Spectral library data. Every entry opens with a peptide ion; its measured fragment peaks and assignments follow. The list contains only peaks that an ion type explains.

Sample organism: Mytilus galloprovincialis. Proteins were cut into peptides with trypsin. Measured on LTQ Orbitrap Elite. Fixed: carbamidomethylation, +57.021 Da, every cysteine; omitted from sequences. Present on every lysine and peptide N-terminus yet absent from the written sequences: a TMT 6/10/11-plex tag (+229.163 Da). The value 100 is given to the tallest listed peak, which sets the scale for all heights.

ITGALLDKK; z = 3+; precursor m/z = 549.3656
230.1701 100 whole tag
315.2587 27 a1
343.2543 23 b1
376.2753 21 y1
544.3647 8 a4
572.3587 23 b4
685.4399 14 b5
848.5607 10 y3
913.5573 48 b7
961.6379 9 y4
How sure: confident, 99%

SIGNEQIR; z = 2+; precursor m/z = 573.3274
101.0705 30 imm Q
102.0545 22 imm E
158.0918 28 y1-NH3
175.1187 100 y1
230.1696 89 whole tag
271.1760 15 y2-NH3
289.2069 19 a1
317.2025 40 b1
416.2619 20 y3
430.2859 26 b2
487.3085 37 b3
601.3491 86 b4
642.3187 27 y5-NH3
702.3967 44 a5
716.3639 61 y6
730.3927 87 b5
829.4523 59 y7
858.4531 86 b6
How sure: confident, 99%